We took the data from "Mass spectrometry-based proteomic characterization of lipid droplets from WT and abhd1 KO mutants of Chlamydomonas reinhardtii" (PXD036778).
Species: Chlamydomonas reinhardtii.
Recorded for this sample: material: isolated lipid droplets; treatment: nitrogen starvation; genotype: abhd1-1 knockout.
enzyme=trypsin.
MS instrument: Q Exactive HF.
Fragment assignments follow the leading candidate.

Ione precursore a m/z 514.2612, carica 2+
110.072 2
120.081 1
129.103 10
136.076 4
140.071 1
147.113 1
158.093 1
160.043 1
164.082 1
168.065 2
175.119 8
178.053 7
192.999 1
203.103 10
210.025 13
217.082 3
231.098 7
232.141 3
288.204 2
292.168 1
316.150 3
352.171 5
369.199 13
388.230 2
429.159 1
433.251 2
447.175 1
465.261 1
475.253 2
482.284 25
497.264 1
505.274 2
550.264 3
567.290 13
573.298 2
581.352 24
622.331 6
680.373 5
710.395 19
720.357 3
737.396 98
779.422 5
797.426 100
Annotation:
175.119,y1 +R
232.141,y2 +G
369.199,y3 +H
482.284,y4 +I
581.352,y5 +V
710.395,y6 +E
797.426,y7 +S
231.098,b2 +TE
447.175,b4 +SE
158.093,y1-NH3
352.171,y3-NH3
465.261,y4-NH3
779.422,y7-H2O
429.159,b4-H2O
203.103,a2
217.082,int. ES
316.150,int. SEV
110.072,imm. H
Likeliest peptide: TESEVIHGR
How sure: 0.99
Lower-ranked matches: none
Modified residues: none
Molecular formula: C42H70N14O16
Precursor mass error: -1.5 ppm
Explained intensity: 56%
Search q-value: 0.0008
Observed mass: 1026.508 Da
Cleavage: one end was not made by the enzyme
Order not shown by the fragments: T1-E2